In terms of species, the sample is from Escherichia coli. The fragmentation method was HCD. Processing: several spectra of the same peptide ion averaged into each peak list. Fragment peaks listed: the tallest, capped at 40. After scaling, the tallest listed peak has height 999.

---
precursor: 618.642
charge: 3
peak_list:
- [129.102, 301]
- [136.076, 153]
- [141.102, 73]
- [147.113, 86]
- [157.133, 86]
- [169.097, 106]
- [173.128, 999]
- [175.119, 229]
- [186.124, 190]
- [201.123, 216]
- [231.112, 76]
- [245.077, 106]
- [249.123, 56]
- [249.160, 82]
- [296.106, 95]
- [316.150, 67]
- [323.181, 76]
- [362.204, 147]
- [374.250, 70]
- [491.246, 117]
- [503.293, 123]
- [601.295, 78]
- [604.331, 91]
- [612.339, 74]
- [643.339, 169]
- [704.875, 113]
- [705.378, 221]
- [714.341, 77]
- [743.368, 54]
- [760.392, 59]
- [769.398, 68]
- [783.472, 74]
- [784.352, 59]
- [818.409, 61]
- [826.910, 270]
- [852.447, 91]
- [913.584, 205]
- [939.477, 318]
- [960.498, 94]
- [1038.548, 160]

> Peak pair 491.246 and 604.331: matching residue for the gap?
The spacing comes out at 113.085. That corresponds to leucine or isoleucine (L/I), residue mass 113.084.

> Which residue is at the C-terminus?
K (lysine).

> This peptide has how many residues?
Residues: 17.

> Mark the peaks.
129.102: y1-H2O, 147.113: y1, 173.128: a2, 201.123: b2, 231.112: internal-FT-H2O, 245.077: internal-DE, 249.123: internal-FT, 316.150: b3, 362.204: y4, 491.246: y5, 604.331: y6, 705.378: y7, 852.447: y8, 939.477: y9, 1038.548: y10

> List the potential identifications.
SLDEGQK[Carboxymethyl]VSFTIESGAK (99%)

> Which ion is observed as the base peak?
The peak at m/z 173.128 is the ion a2, which here means the first 2 residues (SL), charge 1+, minus CO.

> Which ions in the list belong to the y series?
y1, y4, y5, y6, y7, y8, y9 and y10.